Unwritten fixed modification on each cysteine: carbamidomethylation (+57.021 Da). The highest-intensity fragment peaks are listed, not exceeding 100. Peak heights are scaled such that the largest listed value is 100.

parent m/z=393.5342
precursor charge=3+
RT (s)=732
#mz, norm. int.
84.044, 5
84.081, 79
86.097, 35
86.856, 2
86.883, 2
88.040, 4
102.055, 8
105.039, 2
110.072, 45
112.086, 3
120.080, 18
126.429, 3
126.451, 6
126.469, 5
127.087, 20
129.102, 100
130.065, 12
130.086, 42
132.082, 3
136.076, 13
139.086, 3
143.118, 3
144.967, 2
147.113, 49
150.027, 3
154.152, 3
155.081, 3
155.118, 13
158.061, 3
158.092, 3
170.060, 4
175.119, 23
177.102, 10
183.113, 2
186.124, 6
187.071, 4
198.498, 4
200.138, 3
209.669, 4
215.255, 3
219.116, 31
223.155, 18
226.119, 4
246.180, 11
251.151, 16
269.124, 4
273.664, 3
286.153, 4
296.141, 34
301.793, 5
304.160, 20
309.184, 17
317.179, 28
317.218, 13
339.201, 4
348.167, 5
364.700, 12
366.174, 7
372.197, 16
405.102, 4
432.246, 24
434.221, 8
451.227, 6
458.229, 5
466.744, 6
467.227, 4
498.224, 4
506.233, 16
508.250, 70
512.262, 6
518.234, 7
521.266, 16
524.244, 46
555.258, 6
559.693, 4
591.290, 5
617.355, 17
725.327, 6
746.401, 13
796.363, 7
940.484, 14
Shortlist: {"M[Oxidation]VWEGKDAVK": "98%"}
Mass error: +0.5 ppm | Bonds covered: 7 of 9 | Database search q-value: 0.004 | Source protein: Nucleoside diphosphate kinase (SMACR_04392, A0A8S8ZKY4) | Taxon: Sordaria macrospora | Measured neutral mass: 1177.581 Da | Termini: one end was not made by the enzyme
Interpreted peaks: 147.113 [y1]; 246.180 [y2]; 317.218 [y3]; 432.246 [y4]; 617.355 [y6]; 309.184 [y6(2+)]; 746.401 [y7]; 466.744 [y8(2+)]; 129.102 [y1-H2O]; 130.086 [y1-NH3]; 364.700 [y7-H2O(2+)]; 458.229 [y8-NH3(2+)]; 183.113 [b2-CH4SO]; 555.258 [b5-CH4SO]; 219.116 [a2]; 372.197 [prec-CH4SO(3+)]; 84.044 [imm. E-H2O]; 84.081 [imm. K-NH3]; 88.040 [imm. D]; 102.055 [imm. E]

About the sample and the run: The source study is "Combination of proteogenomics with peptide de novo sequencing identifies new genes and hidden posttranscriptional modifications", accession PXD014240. Derived from Sordaria macrospora. Sample conditions: strain: R19027 (wild type); genotype: wild type; genome: PRJNA391581; material: mycelium; time: 7 days; medium: BMM liquid medium; method: trypsin digestion, pH 8. Digestion protease: trypsin.